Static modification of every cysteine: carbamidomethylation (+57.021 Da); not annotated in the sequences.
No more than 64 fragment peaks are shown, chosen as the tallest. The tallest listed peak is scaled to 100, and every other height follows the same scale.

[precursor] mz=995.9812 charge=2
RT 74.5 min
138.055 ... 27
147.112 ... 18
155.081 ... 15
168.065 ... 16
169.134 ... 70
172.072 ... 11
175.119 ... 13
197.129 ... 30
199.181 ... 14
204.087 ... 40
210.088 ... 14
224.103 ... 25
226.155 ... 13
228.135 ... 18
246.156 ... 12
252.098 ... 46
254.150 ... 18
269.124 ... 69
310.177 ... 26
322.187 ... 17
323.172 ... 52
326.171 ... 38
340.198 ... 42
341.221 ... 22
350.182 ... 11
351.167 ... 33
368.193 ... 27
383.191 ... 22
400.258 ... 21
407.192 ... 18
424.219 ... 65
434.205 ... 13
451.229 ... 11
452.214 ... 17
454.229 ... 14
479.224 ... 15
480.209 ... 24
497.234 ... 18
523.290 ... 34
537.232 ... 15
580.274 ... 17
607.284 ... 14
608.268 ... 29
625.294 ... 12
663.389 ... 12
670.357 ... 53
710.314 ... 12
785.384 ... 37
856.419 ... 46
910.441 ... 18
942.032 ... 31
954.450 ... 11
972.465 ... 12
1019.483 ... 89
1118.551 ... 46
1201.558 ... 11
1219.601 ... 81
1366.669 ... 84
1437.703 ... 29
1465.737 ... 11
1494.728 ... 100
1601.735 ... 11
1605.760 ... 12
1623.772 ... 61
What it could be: {"NGPVEGAFTVYADFVNYK": 0.99}
Modified residues: none
Theoretical neutral mass: 1989.9472 Da
Cleavages seen: 16 of 17
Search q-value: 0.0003
Protein match: Peptidase C1A papain C-terminal domain-containing protein (PSYICH_LOCUS7939, A0A9P0G9G2)
Residues: 249-266
Residues whose order the peaks leave open: N1-G2
Annotated peaks: y1 at 147.112 | y2 at 310.177 | y3 at 424.219 | y4 at 523.290 | y5 at 670.357 | y6 at 785.384 | y7 at 856.419 | y8 at 1019.483 | y9 at 1118.551 | y10 at 1219.601 | y11 at 1366.669 | y12 at 1437.703 | y13 at 1494.728 | y14 at 1623.772 | y16^2 at 910.441 | b2 at 172.072 | b3 at 269.124 | b4 at 368.193 | b5 at 497.234 | b7 at 625.294 | y3-NH3 at 407.192 | y14-H2O at 1605.760 | b3-NH3 at 252.098 | b4-H2O at 350.182 | b4-NH3 at 351.167 | b5-H2O at 479.224 | b5-NH3 at 480.209 | b6-NH3 at 537.232 | b7-H2O at 607.284 | b7-NH3 at 608.268 | a4 at 340.198 | GP internal at 155.081 | PV-CO internal at 169.134 | PV internal at 197.129 | GPV internal at 254.150 | PVE internal at 326.171 | GPVE internal at 383.191 | PVEGA internal at 454.229

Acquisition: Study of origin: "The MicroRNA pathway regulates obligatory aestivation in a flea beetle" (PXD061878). Sample source (organism): Psylliodes chrysocephalus. Experimental condition: material: whole body, adult females (pool of 4). Protease for the digest: trypsin. Fragmentation was carried out by HCD, with Q Exactive as the instrument.